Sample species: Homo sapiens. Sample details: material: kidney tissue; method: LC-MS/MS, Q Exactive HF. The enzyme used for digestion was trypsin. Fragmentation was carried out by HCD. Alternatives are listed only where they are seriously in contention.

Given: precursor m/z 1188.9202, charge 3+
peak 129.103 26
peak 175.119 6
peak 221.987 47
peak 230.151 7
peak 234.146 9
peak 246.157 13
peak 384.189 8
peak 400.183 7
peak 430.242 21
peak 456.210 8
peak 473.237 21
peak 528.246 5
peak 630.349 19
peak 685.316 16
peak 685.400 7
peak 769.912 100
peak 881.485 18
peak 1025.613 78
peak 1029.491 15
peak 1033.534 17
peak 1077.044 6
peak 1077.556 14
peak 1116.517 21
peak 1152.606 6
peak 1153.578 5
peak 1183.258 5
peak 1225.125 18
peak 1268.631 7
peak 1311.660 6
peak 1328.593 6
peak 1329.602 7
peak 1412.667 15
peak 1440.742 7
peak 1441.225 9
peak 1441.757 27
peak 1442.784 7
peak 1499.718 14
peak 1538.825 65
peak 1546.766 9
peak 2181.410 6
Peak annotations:
y2	234.15
y6	630.35
y14	1441.76
y15	1538.83
y15 2+	769.91
y20 2+	1033.53
y21 2+	1077.04
y24 2+	1225.13
y25 2+	1268.63
y29 2+	1440.74
y31 2+	1546.77
b2	230.15
b4	473.24
b6	685.32
b10	1029.49
b11	1116.52
b14	1412.67
b15	1499.72
y1-H2O	129.10
b4-NH3	456.21
parent-NH3 3+	1183.26
int SPAQ	384.19
int QSPS	400.18
int PSQSQ	528.25
y21 2+ 13C	1077.56
Likeliest peptide: TKDQPDGSSLSPAQSPSQSQPPAASSLREPGLESK
Confidence: 90%
Elemental formula: C148H242N44O58
Calculated mass: 3563.7340 Da
Bonds covered: 11 of 34
Measured neutral mass: 3563.739 Da